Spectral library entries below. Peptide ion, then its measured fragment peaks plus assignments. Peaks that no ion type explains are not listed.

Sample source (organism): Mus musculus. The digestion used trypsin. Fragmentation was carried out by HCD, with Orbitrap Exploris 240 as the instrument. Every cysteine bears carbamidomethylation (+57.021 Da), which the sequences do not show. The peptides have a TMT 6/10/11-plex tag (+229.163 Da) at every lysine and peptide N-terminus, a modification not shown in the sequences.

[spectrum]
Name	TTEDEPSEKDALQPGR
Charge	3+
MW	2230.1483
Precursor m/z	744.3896
   mass/charge       Relative     Annotation
============================================
       158.092            9.9         y1-NH3
       175.119           32.6             y1
       230.170           70.0    cleaved tag
       303.222           12.5             a1
       312.166           37.8         y3-NH3
       329.193           40.6             y3
       331.217           21.6             b1
       432.264            9.3             b2
       457.251           11.6             y4
       557.331           23.0           y8++
       561.307           14.1             b3
       641.372          100.0             y6
       676.334           94.7             b4
       713.895           67.0          y11++
       738.385           32.0           b9++
       756.398           13.6             y7
       769.411           19.4      y12-H2O++
       777.382           11.7             a5
       778.417           51.9          y12++
       795.898           68.8          b10++
       805.376           60.9             b5
       831.416           31.6          b11++
       887.958           32.0          b12++
       950.973           20.0          y15++
       951.986           38.2          b13++
      1118.508            9.7             b8
      1426.783           14.7            y11
Confidence: 0.99

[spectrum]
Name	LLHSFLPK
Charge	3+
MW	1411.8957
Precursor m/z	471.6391
   mass/charge       Relative     Annotation
============================================
       110.071           51.3     immonium H
       120.081           22.4     immonium F
       207.113            7.2      int SF-CO
       230.170           16.6    cleaved tag
       235.108            2.8         int SF
       237.168           12.8           y2++
       297.202           43.3           b3++
       315.259            3.5             a1
       331.713           43.0       b4-H2O++
       340.718           42.1           b4++
       343.254           15.2             b1
       376.275           24.5             y1
       405.247            6.8       b5-H2O++
       414.249            3.5           b5++
       428.344            3.4             a2
       456.338           50.4             b2
       473.328          100.0             y2
       565.402            3.0             a3
       586.412            6.4             y3
       593.397           12.4             b3
       662.418            5.9         b4-H2O
       680.428           10.9             b4
       799.501            2.6             a5
       809.487            2.2         b5-H2O
       820.513            2.7             y5
       827.497            3.5             b5
Confidence: 0.99

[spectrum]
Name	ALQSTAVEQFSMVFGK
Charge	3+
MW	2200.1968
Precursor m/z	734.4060
   mass/charge       Relative     Annotation
============================================
       120.081           88.1     immonium F
       230.169           61.9    cleaved tag
       376.275           70.5             y1
       433.297           80.1             y2
       580.366          100.0             y3
       679.433           46.1             y4
       730.428           22.6             b5
       801.466           84.5             b6
       900.535           58.2             b7
      1157.639           38.1             b9
Confidence: 0.99